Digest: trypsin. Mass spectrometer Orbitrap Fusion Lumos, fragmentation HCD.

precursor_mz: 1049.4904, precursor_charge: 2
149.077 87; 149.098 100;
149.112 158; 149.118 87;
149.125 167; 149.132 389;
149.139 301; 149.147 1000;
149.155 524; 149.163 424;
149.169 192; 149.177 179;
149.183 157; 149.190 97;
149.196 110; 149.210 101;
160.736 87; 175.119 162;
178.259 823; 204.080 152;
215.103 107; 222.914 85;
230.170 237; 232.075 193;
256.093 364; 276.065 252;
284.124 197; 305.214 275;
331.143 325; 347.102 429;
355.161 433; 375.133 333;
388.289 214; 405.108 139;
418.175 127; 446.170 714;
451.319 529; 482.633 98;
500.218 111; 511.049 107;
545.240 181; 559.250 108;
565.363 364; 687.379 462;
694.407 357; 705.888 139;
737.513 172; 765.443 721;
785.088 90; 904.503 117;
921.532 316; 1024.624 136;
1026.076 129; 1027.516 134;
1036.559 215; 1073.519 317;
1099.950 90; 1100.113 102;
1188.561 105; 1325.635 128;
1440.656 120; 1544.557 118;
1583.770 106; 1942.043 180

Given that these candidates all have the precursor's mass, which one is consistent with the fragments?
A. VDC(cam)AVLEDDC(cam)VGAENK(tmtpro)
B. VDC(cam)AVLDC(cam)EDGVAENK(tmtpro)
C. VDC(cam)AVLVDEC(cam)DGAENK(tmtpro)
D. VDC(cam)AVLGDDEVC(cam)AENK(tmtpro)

Option B.

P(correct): 0.99
Assignments: 215.10 b2; 305.21 whole tag; 331.14 C(cam)AV internal; 347.10 DC(cam)A internal; 375.13 b3; 405.11 DC(cam)E internal; 418.18 a4; 446.17 b4; 451.32 y1; 545.24 b5; 565.36 y2; 694.41 y3; 765.44 y4; 904.50 y6-NH3; 921.53 y6; 1036.56 y7; 1325.64 y9; 1440.66 y10